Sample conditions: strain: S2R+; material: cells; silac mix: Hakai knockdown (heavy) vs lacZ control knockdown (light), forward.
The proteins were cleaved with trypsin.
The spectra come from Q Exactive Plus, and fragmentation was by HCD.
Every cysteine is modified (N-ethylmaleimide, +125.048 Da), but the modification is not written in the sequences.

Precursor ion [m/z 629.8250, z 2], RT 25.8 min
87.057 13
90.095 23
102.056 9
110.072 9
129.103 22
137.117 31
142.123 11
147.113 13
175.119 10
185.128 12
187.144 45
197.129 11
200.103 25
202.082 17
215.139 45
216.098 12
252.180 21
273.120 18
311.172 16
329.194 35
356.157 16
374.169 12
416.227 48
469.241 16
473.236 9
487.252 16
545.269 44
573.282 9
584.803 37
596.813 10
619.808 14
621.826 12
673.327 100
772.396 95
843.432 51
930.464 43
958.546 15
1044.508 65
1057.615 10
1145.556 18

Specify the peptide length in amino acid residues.
12 residues long.

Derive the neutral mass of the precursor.
It is 1257.635 Da, since (m/z − 1.00728) × 2 gives that value.

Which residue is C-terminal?
R (arginine).

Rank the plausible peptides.
ITNSAVQESPGR (confidence 99%)

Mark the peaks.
{"imm. N": 87.06, "imm. E": 102.06, "y1": 175.12, "a2": 187.14, "b2-H2O": 197.13, "int(NS)": 202.08, "b2": 215.14, "int(TN)": 216.10, "int(NSA)": 273.12, "b3-H2O": 311.17, "y3": 329.19, "int(TNSA)": 374.17, "y4": 416.23, "b5-H2O": 469.24, "b5": 487.25, "y5": 545.27, "y11++": 573.28, "y6": 673.33, "y7": 772.40, "y10": 1044.51, "y11": 1145.56}

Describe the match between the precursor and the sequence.
Since the calculated m/z is 629.8229, the error works out to +3.3 ppm.

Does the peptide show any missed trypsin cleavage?
No site was missed.